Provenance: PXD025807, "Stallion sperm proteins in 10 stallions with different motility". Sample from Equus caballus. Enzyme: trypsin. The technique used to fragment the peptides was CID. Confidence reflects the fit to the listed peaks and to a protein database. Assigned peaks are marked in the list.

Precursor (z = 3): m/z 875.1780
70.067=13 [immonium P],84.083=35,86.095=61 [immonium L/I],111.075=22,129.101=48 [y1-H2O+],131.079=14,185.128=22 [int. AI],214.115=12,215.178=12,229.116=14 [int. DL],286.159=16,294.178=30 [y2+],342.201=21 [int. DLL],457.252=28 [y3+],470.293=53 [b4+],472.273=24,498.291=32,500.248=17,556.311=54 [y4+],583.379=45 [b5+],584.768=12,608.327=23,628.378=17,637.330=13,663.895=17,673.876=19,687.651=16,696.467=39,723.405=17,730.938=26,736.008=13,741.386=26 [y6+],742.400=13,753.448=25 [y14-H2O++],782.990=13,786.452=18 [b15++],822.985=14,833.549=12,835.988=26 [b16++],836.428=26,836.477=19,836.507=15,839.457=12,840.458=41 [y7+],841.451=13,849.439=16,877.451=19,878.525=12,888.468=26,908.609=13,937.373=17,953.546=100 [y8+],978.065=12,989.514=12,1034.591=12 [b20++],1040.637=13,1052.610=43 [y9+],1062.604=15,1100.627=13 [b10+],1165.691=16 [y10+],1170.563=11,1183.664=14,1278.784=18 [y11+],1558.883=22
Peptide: IKDLLPYGSLSSAILVLVNAVYFK - 90%
Modifications: none; Molecular formula: C126H203N27O33; Calculated monoisotopic mass: 2622.5037 Da; Precursor error: +3.2 ppm; Explained intensity: 50%; Backbone bonds with an ion: 12 of 23; Protein: Serpin domain-containing protein (LOC100051301, A0A5F5PZN6); Position in protein: 159-182; Observed mass: 2622.512 Da